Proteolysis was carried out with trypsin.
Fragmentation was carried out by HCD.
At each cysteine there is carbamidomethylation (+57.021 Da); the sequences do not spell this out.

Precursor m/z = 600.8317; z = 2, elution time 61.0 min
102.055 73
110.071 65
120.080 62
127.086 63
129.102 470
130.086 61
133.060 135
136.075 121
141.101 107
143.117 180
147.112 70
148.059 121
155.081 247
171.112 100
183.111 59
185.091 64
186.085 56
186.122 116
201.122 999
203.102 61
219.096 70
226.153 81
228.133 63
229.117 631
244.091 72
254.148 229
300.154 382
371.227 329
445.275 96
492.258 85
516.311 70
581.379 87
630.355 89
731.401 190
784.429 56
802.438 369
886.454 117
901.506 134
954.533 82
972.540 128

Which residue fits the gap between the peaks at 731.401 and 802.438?
The spacing comes out at 71.037. That corresponds to alanine (A), residue mass 71.037.

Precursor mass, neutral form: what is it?
Subtract 1.00728 from the m/z and multiply the result by 2: 1199.649 Da.

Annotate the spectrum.
147.112 = y(1) +K | 445.275 = y(4) +GQI | 516.311 = y(5) +A | 630.355 = y(6) +N | 731.401 = y(7) +T | 802.438 = y(8) +A | 901.506 = y(9) +V | 972.540 = y(10) +A | 229.117 = b(2) +DI | 300.154 = b(3) +A | 129.102 = y(1)-H2O | 130.086 = y(1)-NH3 | 371.227 = y(3)-NH3 | 784.429 = y(8)-H2O | 954.533 = y(10)-H2O | 201.122 = a(2) | 143.117 = internal AV-CO | 171.112 = internal AV | 186.085 = internal NA

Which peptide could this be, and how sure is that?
{"DIAVATNAGQIK": "99%"}

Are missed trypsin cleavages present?
It has none.